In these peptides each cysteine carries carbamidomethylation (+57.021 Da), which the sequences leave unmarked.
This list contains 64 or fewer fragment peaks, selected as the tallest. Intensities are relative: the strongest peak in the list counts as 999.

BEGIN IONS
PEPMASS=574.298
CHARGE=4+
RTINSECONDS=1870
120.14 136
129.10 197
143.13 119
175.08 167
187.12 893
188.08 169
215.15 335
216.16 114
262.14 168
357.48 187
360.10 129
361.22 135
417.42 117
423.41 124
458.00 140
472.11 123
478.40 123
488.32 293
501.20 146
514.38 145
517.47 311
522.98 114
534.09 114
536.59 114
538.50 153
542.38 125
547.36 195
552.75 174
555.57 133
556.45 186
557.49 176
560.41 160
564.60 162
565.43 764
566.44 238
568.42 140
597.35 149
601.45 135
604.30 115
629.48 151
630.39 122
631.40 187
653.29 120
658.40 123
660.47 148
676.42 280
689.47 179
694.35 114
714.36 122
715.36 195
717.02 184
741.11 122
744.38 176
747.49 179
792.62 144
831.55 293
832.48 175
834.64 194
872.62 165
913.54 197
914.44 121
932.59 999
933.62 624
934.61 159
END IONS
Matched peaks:
478.40  y4
834.64  y8
933.62  y9 +V
747.49  b8
932.59  b11 +AGG
604.30  b14 2+ +AM[+15.9949]G
488.32  b5-H2O
601.45  b6-H2O
658.40  b7-H2O or y6-H2O
676.42  y6 or b7
934.61  y9 13C
Proposed peptides: {"VHTPALGAAGGAM[+15.9949]GPGVASTPPPHK": "90%"}
Modified residues: oxidation on M13
Calculated mass: 2293.1637 Da
Backbone bonds with an ion: 6 of 24
Protein: LsmAD domain-containing protein (TGME49_231440, S8F652)
Protein positions: 433-457
Organism: Toxoplasma gondii

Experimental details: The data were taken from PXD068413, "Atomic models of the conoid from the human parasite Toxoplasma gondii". The specimen is from Toxoplasma gondii. Isolated conoid preparation run on 12% Bis-Tris SDS-PAGE, lanes cut into three sections and pooled, in-gel trypsin digestion; 2 h gradient on C18 CSH nanocolumn, Orbitrap Eclipse OT-IT-HCD. Proteolysis was carried out with trypsin. Data acquired on Orbitrap Eclipse. Fragments were measured at unit resolution, so match them within 0.5 m/z.